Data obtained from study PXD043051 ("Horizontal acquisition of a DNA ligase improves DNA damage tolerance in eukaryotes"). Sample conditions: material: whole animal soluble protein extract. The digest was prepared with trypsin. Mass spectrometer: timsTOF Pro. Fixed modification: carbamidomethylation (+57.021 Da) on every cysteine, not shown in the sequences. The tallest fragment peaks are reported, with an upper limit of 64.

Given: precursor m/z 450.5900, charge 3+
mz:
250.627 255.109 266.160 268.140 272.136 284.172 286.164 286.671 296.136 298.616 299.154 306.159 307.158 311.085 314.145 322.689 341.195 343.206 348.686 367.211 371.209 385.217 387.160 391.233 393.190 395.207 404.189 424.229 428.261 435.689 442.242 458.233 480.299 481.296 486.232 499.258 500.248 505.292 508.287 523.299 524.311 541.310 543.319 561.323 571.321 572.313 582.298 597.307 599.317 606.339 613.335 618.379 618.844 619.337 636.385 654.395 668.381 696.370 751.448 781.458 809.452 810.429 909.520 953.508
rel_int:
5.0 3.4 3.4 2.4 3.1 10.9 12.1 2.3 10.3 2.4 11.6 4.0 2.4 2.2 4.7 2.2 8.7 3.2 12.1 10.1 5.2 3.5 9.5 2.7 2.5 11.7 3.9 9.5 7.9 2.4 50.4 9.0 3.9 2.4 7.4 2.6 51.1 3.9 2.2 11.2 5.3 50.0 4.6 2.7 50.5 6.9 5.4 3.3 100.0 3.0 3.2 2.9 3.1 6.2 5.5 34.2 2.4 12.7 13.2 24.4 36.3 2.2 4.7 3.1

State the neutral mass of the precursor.
1348.748 Da, found by subtracting 1.00728 from the m/z and multiplying the difference by 3.

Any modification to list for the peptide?
None to report.

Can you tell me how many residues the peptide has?
Length: 12 residues.

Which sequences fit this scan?
IDRDVPLVTGHK [near certain]

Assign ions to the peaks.
b4^2 250.627, y2-18 266.160, int. DR 272.136, y2 284.172, int. TGH 296.136, y3 341.195, b6^2 348.686, b3-18 367.211, b3 385.217, int. VTGH 395.207, y4-18 424.229, y4 442.242, int. DRDV 486.232, b4 500.248, b9^2 505.292, y5-18 523.299, y5 541.310, y10^2 561.323, a5 571.321, b5-17 582.298, b5 599.317, y11^2 618.844, y6-18 636.385, y6 654.395, b6 696.370, y7 751.448, a7 781.458, b7 809.452

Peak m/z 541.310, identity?
The ion y5 accounts for m/z 541.310: the last 5 residues (VTGHK), charge 1+.

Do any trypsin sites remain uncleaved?
Yes: after R3 (1 in all).